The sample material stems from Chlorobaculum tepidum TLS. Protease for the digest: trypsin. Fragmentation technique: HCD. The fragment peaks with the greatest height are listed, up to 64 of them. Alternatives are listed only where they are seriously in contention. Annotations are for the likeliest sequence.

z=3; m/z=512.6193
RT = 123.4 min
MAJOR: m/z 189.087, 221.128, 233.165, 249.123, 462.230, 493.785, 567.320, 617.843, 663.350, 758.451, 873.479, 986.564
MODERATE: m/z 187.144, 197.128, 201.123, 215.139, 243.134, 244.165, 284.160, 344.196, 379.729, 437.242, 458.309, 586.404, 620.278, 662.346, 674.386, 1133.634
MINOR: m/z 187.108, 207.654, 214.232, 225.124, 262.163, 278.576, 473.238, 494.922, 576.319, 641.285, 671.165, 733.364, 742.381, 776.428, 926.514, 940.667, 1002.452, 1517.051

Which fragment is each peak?
458.309 [y4] | 586.404 [y5] | 758.451 [y7] | 379.729 [y7²⁺] | 873.479 [y8] | 437.242 [y8²⁺] | 986.564 [y9] | 493.785 [y9²⁺] | 1133.634 [y10] | 567.320 [y10²⁺] | 617.843 [y11²⁺] | 674.386 [y12²⁺] | 189.087 [b2] | 284.160 [b3-H2O] | 187.144 [internal TI-CO] | 197.128 [internal TI-H2O] | 215.139 [internal TI] | 221.128 [internal TF-CO] | 249.123 [internal TF]

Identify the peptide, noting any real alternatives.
{"STITFIDGDKGILR": 0.99}

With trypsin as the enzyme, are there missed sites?
missed=1; after K10.

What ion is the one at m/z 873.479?
The ion observed at m/z 873.479 is y8. It represents the last 8 residues (DGDKGILR), charge 1+.

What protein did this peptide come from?
Citrate synthase (gltA, Q8KBF3), residues 62 to 75.

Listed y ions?
y4, y5, y7, y8, y9, y10, y11 and y12.